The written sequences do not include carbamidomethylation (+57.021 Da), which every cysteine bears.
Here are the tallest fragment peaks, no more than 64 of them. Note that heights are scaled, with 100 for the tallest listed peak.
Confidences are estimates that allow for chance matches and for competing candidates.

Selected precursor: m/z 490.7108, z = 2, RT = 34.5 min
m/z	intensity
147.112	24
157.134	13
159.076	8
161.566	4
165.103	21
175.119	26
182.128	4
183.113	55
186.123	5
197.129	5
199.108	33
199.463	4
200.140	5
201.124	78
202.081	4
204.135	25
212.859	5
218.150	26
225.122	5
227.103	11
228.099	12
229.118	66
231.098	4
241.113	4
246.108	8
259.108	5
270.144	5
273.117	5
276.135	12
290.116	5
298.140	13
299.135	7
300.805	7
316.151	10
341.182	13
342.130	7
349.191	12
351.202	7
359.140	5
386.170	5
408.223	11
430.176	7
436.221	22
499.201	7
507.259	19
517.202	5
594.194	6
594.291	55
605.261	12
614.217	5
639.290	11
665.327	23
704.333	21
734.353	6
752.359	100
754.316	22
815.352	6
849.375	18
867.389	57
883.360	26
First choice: PEDCAGFGK
Match probability: 99%
Modifications: only the fixed ones; Elemental formula: C41H61N11O15S; Calculated monoisotopic mass: 979.4069 Da; Precursor error: +0.1 ppm; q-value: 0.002; Species: Rattus norvegicus; Observed mass: 979.407 Da; Cleavage: one end was not made by the enzyme
Assignments: 147.112 (y(1)) | 186.123 (y(2)-H2O) | 199.108 (a(2)) | 204.135 (y(2)) | 227.103 (b(2)) | 342.130 (b(3)) | 351.202 (y(3)) | 408.223 (y(4)) | 639.290 (y(6)) | 754.316 (y(7)) | 883.360 (y(8))

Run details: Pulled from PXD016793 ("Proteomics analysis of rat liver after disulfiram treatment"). The origin of the sample is Rattus norvegicus. Conditions of this sample: strain: Sprague-Dawley; material: liver; treatment: none (standard diet alone); dose: 0 mg/kg body weight; medium: standard diet; time: 12 weeks. The peptides result from digestion with trypsin. Acquisition details: instrument Q Exactive, fragmentation HCD.